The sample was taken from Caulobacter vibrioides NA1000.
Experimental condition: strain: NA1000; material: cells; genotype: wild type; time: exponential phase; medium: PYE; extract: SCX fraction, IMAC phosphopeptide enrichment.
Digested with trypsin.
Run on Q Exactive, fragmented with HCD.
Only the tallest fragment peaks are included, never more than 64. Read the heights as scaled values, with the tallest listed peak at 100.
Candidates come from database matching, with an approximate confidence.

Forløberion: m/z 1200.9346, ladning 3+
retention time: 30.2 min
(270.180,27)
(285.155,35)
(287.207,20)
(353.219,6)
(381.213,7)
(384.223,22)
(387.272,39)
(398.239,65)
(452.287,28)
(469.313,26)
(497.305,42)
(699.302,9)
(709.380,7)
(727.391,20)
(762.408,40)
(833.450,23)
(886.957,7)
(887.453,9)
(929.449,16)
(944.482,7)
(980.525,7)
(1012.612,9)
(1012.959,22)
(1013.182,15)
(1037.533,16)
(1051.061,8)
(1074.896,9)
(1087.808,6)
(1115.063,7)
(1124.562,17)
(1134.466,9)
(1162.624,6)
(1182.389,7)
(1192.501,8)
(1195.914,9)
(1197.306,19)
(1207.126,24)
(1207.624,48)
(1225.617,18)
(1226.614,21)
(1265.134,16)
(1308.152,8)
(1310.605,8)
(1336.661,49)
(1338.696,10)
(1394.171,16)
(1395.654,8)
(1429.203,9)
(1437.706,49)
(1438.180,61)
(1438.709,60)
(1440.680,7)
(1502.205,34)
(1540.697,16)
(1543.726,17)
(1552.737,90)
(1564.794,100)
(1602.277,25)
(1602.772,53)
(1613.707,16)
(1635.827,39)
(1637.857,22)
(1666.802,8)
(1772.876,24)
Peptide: LGVQVTESDGSDGQQTLLHAPEITSGFAPYDLVR
Estimated probability: 99%
Modified residues: none; Molecular formula: C157H246N42O55; Precursor error: +2.1 ppm; Intensity explained: 71%; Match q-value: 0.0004
Peaks accounted for: 270.18: b3, 285.16: internal-GVQ, 381.21: b4-NH3, 384.22: internal-GVQV, 387.27: y3, 398.24: b4, 469.31: a5, 497.31: b5, 709.38: b7-H2O, 727.39: b7, 762.41: y6, 833.45: y7, 886.96: y16²⁺, 887.45: y16²⁺ M+1, 929.45: b9, 980.53: y8, 1037.53: y9, 1124.56: y10, 1207.13: y22²⁺, 1207.62: y11-H2O, 1225.62: y11, 1226.61: y11 M+1, 1308.15: y24²⁺, 1336.66: y25²⁺, 1338.70: y12, 1394.17: y26²⁺, 1429.20: y27-NH3²⁺, 1437.71: y27²⁺, 1502.21: y28²⁺, 1543.73: y29-H2O²⁺, 1552.74: y29²⁺, 1564.79: y14, 1602.28: y30²⁺, 1602.77: y30²⁺ M+1, 1635.83: y15, 1772.88: y16